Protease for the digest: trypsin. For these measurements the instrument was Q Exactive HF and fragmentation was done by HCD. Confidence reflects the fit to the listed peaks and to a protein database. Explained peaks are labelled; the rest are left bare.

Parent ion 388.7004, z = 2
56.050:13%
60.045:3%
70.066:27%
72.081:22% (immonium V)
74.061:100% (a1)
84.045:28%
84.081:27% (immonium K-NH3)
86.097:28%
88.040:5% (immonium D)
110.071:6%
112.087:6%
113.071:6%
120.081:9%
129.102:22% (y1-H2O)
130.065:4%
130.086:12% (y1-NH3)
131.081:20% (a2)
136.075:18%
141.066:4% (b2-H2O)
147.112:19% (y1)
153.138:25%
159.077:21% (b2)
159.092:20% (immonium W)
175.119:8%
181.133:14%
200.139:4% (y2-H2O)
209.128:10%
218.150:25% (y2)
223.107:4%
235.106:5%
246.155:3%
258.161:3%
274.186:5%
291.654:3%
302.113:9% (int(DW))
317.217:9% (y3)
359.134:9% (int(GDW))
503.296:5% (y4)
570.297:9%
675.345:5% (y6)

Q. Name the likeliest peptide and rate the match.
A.
- TGDWVAK	almost certain